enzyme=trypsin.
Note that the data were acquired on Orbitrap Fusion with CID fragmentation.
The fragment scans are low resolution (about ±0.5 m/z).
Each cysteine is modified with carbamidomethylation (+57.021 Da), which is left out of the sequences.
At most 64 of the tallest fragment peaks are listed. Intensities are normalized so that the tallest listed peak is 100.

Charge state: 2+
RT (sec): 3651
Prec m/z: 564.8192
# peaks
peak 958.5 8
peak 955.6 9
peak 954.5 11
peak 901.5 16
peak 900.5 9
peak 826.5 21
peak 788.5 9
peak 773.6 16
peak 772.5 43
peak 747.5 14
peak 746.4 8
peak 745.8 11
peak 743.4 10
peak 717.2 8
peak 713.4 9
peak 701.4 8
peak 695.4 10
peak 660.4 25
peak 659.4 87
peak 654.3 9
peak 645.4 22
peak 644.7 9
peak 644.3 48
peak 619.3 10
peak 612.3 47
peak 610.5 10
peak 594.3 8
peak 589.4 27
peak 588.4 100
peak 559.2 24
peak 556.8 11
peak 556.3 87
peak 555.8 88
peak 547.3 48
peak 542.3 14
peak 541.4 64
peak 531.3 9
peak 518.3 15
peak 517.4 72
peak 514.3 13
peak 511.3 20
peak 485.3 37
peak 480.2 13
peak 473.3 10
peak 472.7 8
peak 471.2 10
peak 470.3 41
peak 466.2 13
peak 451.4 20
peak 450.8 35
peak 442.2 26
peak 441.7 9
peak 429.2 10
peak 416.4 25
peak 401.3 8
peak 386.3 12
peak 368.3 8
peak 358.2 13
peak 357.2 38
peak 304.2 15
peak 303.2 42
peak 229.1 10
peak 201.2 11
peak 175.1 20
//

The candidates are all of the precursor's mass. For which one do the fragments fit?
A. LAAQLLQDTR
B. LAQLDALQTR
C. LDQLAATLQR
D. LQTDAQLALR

C

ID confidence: 99%
Fragment ions: y1+ (175.1) | y2+ (303.2) | y3+ (416.4) | y4+ (517.4) | y5+ (588.4) | y6+ (659.4) | y7+ (772.5) | y8+ (900.5) | y8++ (450.8) | b2+ (229.1) | b3+ (357.2) | b4+ (470.3) | b5+ (541.4) | b6+ (612.3) | b7+ (713.4) | b8+ (826.5) | b9+ (954.5) | b6-H2O+ (594.3) | b7-H2O+ (695.4) | a2+ (201.2) | prec-H2O++ (555.8) | b3+ 13C (358.2) | b4+ 13C (471.2) | y4+ 13C (518.3) | b5+ 13C (542.3) | y5+ 13C (589.4) | y6+ 13C (660.4) | y7+ 13C (773.6)